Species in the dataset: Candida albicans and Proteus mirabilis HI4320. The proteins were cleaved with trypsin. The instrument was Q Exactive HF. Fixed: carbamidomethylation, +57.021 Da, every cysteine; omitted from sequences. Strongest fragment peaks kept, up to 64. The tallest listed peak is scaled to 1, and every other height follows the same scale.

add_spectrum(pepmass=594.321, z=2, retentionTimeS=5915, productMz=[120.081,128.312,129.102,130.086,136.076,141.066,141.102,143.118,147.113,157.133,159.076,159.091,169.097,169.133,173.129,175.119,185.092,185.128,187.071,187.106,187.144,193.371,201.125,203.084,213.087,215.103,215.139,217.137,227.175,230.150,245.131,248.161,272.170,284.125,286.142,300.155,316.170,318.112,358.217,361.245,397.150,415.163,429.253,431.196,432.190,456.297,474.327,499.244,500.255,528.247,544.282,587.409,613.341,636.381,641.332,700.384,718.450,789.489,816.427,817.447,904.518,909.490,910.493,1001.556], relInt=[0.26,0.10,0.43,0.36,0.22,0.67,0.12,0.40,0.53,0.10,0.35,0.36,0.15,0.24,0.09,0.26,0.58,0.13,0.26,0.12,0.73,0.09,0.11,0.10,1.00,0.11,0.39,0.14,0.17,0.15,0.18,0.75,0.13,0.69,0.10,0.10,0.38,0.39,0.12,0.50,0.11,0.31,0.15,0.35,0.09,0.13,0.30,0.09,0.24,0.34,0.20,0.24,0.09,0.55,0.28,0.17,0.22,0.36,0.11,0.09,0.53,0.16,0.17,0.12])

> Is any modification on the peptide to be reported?
Nope.

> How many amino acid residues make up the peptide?
11 residues.

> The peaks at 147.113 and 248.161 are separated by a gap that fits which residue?
They sit 101.048 apart, and that matches threonine (T) (residue mass 101.048).

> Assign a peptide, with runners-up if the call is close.
ADPDAMLLLTK
Confidence: 99%

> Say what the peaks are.
147.113 is y1, 248.161 is y2, 361.245 is y3, 474.327 is y4, 587.409 is y5, 718.450 is y6, 789.489 is y7, 904.518 is y8, 1001.556 is y9, 187.071 is b2, 284.125 is b3, 129.102 is y1-H2O, 130.086 is y1-NH3, 230.150 is y2-H2O, 159.076 is a2, 316.170 is int AML, 318.112 is int DAM, 358.217 is int MLL, 415.163 is int PDAM, 429.253 is int AMLL, 431.196 is int DAML, 528.247 is int PDAML, 641.332 is int PDAMLL